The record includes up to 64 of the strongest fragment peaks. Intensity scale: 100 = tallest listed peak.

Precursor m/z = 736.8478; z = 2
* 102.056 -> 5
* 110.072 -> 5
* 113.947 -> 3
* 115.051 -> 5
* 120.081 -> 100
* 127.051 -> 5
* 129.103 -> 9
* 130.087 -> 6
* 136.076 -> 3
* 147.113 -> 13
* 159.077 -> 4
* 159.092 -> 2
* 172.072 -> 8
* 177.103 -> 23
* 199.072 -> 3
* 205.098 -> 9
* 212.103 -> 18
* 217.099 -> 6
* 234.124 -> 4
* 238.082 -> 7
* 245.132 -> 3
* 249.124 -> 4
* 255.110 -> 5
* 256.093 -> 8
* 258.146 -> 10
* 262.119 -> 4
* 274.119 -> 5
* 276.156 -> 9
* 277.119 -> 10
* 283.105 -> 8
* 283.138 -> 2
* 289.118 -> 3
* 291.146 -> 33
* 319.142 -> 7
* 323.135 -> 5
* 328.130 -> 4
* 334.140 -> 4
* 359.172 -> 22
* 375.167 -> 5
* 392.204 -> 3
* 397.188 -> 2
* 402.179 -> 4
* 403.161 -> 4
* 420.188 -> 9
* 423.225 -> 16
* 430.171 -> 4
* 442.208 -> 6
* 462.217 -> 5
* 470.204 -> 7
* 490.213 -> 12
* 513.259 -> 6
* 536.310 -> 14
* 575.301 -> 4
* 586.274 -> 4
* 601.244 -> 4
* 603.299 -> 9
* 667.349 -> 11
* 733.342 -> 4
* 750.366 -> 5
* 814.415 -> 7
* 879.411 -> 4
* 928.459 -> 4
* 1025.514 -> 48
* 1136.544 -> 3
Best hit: GGGFEPNFMLFEK
Match probability: 99%
Next best: none
Modified residues: none | Error: +0.3 ppm | Intensity explained: 76% | Measured neutral mass: 1471.681 Da | Peptide ends: one end was not made by the enzyme | Stretches of unproven order: none
Peak labels:
* 102.056 = imm(E)
* 115.051 = b2
* 120.081 = imm(F)
* 129.103 = y1-H2O
* 130.087 = y1-NH3
* 147.113 = y1
* 172.072 = b3
* 177.103 = int(GF-CO)
* 205.098 = int(GF)
* 212.103 = int(PN)
* 234.124 = int(NF-CO)
* 245.132 = int(ML)
* 249.124 = int(FE-CO)
* 258.146 = y2-H2O
* 262.119 = int(NF)
* 276.156 = y2
* 277.119 = int(FE)
* 291.146 = a4
* 319.142 = b4
* 334.140 = int(GFE)
* 359.172 = int(PNF)
* 392.204 = int(FML)
* 423.225 = y3
* 430.171 = b5-H2O
* 490.213 = int(PNFM)
* 513.259 = y8^2
* 536.310 = y4
* 603.299 = int(PNFML)
* 667.349 = y5
* 750.366 = int(PNFMLF)
* 814.415 = y6
* 928.459 = y7
* 1025.514 = y8
* 1136.544 = y9-H2O

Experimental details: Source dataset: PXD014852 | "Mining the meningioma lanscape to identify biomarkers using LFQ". Source organism: Homo sapiens. Recorded for this sample: material: brain tumor tissue; clinical group: meningioma. Digestion: trypsin. Setup: Q Exactive, HCD.